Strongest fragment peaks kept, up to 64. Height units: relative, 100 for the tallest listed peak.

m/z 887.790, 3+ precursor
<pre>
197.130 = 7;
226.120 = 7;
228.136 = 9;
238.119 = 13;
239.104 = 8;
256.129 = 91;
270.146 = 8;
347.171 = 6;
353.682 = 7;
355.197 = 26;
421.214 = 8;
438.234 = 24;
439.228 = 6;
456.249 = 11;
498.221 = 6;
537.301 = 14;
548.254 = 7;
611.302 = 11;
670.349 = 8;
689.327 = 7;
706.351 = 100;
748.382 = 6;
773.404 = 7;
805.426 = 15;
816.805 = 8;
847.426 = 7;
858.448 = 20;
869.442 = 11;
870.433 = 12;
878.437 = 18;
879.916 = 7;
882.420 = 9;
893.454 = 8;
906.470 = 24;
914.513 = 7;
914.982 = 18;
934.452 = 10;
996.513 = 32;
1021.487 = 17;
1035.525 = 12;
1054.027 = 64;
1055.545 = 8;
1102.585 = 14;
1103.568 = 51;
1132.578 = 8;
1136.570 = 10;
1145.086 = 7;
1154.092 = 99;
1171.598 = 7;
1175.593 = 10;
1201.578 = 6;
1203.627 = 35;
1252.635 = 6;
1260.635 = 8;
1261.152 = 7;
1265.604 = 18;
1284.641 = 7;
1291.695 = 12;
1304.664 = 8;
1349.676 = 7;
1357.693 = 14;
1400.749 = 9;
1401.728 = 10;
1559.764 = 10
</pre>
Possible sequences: {"[Acetyl]-VNVTVDYIRPASPATETVPAFSER": 0.70, "other": 0.30}
Precursor neutral mass: 2660.348 Da
What each peak is:
* 197.130 = int VP
* 228.136 = a2
* 238.119 = b2-H2O
* 239.104 = b2-NH3
* 256.129 = b2
* 270.146 = int PAT
* 353.682 = y6^2
* 355.197 = b3
* 438.234 = b4-H2O
* 456.249 = b4
* 537.301 = b5-H2O
* 670.349 = b6
* 689.327 = y6-NH3
* 706.351 = y6
* 805.426 = y7
* 858.448 = y16^2
* 869.442 = b16-H2O^2
* 878.437 = b16^2
* 906.470 = y8
* 914.982 = y17^2
* 996.513 = y18^2
* 1035.525 = y9
* 1054.027 = y19^2
* 1102.585 = b9
* 1103.568 = y20^2
* 1136.570 = y10
* 1145.086 = y21-H2O^2
* 1154.092 = y21^2
* 1203.627 = y22^2
* 1260.635 = y23^2
* 1304.664 = y12
* 1357.693 = b12
* 1559.764 = y15

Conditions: Derived from Mus musculus. The sample: strain: C57BL/6; material: jejunum enterocytes. Protein cleavage by trypsin. The fragments were produced by HCD.